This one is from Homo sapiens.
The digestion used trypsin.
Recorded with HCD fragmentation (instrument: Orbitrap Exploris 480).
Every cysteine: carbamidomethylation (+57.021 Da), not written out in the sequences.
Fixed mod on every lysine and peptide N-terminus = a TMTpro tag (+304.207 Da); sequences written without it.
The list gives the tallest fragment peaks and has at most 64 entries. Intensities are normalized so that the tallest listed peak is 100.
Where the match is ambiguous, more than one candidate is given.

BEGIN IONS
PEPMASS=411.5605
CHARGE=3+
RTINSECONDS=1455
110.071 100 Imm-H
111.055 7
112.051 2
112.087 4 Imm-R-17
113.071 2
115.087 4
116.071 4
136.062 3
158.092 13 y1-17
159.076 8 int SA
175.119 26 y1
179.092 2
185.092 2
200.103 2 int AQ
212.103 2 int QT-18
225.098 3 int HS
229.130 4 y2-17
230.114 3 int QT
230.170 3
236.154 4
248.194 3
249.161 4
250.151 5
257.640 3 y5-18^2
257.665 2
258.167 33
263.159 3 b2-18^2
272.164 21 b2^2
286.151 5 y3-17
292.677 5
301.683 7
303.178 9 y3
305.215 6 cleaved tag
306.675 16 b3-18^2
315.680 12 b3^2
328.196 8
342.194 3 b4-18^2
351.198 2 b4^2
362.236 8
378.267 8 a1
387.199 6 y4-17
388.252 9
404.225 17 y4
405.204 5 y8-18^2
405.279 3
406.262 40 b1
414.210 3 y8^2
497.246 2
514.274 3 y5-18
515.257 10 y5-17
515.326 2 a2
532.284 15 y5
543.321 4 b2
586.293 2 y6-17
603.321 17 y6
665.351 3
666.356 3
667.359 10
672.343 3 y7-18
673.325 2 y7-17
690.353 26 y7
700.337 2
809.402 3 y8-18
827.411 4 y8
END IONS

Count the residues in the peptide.
9 residues.

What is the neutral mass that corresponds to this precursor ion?
Multiplying (m/z − 1.00728) by 3 gives a neutral mass of 1231.660 Da.

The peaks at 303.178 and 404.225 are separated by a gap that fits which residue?
Peak-to-peak difference 101.047; matches threonine (T), residue mass 101.048.

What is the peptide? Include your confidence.
THSAQTGAR, probability 0.99

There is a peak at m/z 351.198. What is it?
m/z 351.198 is identified as b4^2, representing the first 4 residues (THSA), charge 2+.